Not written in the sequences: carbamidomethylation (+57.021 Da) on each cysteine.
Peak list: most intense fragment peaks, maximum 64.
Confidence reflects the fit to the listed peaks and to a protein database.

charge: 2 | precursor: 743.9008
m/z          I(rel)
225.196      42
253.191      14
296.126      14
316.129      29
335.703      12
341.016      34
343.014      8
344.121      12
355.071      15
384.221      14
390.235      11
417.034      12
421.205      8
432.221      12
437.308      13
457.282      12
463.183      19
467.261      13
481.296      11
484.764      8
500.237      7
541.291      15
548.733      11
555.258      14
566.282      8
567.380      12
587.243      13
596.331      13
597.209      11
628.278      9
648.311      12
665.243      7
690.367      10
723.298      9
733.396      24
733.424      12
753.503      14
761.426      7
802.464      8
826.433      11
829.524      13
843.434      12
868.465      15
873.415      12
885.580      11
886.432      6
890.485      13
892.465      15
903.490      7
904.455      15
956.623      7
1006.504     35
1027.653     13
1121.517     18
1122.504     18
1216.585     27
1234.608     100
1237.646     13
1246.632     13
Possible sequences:
#1 [Delta:H(2)C(2)]-ILLDDGTSNILMR: very low, 35%
Peak labels:
y6: 733.396
y9: 1006.504
y10: 1121.517
y11: 1234.608
b2: 253.191
b4: 481.296
b5: 596.331
y11-H2O: 1216.585
a2: 225.196

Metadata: The sample was sourced from Arabidopsis thaliana. Experimental condition: extract: IgG bead affinity purification, in-gel tryptic digest. Digestion of the proteins employed trypsin. The measurements were made on maXis.